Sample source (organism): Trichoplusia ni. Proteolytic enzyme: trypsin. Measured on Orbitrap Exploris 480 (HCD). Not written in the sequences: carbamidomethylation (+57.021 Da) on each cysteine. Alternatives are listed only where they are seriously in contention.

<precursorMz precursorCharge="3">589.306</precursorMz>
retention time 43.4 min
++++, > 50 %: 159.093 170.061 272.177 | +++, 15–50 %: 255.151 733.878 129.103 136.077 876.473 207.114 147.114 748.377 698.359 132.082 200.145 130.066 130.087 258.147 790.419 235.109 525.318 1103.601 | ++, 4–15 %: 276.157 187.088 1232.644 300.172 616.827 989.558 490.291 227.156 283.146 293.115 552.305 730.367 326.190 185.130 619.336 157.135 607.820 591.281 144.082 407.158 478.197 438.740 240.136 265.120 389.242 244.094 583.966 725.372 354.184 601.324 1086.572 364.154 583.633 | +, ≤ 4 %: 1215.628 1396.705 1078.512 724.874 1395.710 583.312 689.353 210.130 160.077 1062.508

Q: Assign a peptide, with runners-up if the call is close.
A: WLAYENLKEETLEK
P(correct): 0.99

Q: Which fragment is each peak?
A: 147.114 y1, 276.157 y2, 389.242 y3, 490.291 y4, 619.336 y5, 748.377 y6, 876.473 y7, 438.740 y7²⁺, 989.558 y8, 1103.601 y9, 552.305 y9²⁺, 1232.644 y10, 616.827 y10²⁺, 1395.710 y11, 698.359 y11²⁺, 733.878 y12²⁺, 790.419 y13²⁺, 300.172 b2, 129.103 y1-H2O, 130.087 y1-NH3, 258.147 y2-H2O, 601.324 y5-H2O, 730.367 y6-H2O, 1086.572 y9-NH3, 1215.628 y10-NH3, 607.820 y10-H2O²⁺, 689.353 y11-H2O²⁺, 724.874 y12-H2O²⁺, 272.177 a2, 583.633 prec-NH3³⁺, 157.135 LA-CO internal, 185.130 LA internal, 207.114 AY-CO internal, 235.109 AY internal, 244.094 EN internal, 265.120 YE-CO internal, 293.115 YE internal, 364.154 AYE internal, 407.158 YEN internal, 478.197 AYEN internal, 136.077 immonium Y, 159.093 immonium W, 583.966 prec-NH3³⁺ M+1, 725.372 y12-H2O²⁺ M+1, 1396.705 y11 M+1

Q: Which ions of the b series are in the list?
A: b2.

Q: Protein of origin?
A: Breast cancer metastasis-suppressor 1-like protein (LOC113503653, A0A7E5WMY6), residues 153 to 166.

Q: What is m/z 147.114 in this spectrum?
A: You are looking at y1 at m/z 147.114, which corresponds to the last residue (K), charge 1+.

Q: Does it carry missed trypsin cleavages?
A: 1, after K8.